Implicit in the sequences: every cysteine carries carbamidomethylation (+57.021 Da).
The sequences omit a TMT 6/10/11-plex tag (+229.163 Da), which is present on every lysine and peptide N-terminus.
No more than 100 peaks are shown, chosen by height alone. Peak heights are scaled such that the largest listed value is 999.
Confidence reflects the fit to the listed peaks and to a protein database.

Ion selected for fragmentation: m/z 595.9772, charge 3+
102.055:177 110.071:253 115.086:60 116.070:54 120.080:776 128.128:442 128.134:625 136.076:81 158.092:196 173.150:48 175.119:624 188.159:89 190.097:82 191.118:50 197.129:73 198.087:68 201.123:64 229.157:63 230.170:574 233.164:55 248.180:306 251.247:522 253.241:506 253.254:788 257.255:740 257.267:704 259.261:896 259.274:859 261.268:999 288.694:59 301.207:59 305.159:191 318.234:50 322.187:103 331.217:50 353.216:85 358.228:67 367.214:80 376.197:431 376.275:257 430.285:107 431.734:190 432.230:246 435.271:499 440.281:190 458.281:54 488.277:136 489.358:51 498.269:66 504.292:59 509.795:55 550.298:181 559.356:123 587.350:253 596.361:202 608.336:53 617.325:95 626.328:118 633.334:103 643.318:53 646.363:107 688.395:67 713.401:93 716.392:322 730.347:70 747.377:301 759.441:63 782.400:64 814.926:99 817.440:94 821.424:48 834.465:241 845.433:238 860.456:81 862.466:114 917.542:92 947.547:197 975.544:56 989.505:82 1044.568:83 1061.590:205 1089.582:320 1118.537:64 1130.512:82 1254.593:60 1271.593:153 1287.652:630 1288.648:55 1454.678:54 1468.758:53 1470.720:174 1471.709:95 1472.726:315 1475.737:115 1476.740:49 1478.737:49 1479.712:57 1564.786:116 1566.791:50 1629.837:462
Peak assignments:
* 102.055 = imm. E
* 120.080 = imm. F
* 128.128 = reporter
* 128.134 = reporter
* 158.092 = y1-NH3
* 175.119 = y1
* 229.157 = b2²⁺
* 230.170 = cleaved tag
* 301.207 = b1
* 305.159 = y2-NH3
* 322.187 = y2
* 367.214 = b4²⁺
* 431.734 = b5²⁺
* 435.271 = y3
* 440.281 = b2-NH3
* 488.277 = b6²⁺
* 550.298 = y4
* 587.350 = b3-NH3
* 633.334 = y5-CH4SO
* 716.392 = b4-NH3
* 747.377 = y6-CH4SO
* 834.465 = a5
* 845.433 = b5-NH3
* 860.456 = y7-CH4SO
* 862.466 = b5
* 947.547 = a6
* 975.544 = b6
* 989.505 = y8-CH4SO
* 1061.590 = a7
* 1089.582 = b7
* 1287.652 = b9-CH4SO
* 1288.648 = b9-CH4SO+i
Candidates:
  ARFEELNM(+15.99)DLFR (confidence 0.99)
PTMs: oxidation on M8; Chemical formula: C76[13C]4H125N20[15N]O23S; Precursor error: +0.9 ppm; Matched intensity: 40%; Bonds covered: 10 of 11; Residues whose order the peaks leave open: F3-E4

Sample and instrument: The sample under study is from Mytilus galloprovincialis. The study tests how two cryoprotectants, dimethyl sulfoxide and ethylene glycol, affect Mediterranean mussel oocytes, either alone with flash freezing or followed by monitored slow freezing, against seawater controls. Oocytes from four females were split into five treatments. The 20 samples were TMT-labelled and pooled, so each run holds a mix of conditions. Sample details: material: oocytes; multiplexed conditions: seawater control, DMSO 1.5 M, ethylene glycol 1.5 M, each cryoprotectant with flash freezing or monitored slow freezing; fraction: 5. Enzymatic digestion was performed using trypsin. Data acquired on LTQ Orbitrap Elite.